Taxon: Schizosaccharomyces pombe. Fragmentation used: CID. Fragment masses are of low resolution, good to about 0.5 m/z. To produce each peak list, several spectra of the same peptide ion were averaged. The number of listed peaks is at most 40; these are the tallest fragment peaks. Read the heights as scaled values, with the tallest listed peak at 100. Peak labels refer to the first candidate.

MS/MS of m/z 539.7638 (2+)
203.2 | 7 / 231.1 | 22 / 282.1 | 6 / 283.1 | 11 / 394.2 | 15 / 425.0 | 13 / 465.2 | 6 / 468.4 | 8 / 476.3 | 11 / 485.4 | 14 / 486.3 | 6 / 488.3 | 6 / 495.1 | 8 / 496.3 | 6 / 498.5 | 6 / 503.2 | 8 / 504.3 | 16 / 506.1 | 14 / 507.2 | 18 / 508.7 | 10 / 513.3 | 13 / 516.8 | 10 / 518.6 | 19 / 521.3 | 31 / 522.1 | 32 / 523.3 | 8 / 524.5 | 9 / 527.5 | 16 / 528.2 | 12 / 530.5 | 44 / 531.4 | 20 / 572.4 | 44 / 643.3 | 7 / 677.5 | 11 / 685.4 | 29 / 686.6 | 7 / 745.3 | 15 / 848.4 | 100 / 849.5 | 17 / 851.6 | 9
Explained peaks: 485.4 y3 +YFR | 572.4 y4 +S | 685.4 y5 +I | 848.4 y6 +Y | 425.0 y6++ | 231.1 b2 +TE | 394.2 b3 +Y | 507.2 b4 +I | 468.4 y3-NH3 | 203.2 a2 | 530.5 p-H2O++ | 686.6 y5 M+1 | 849.5 y6 M+1
Best candidate: TEYISYFR
ID confidence: 0.98
Alternatives: none found
PTMs: none
Chemical formula: C51H71N11O15
Calculated monoisotopic mass: 1077.5131 Da
Intensity explained: 51%
Source protein: Phospholipid-transporting ATPase dnf2 (dnf2, Q09891)
Location: 185-192
Protein's organism: Schizosaccharomyces pombe
Stretches of unproven order: T1-E2, Y6-R8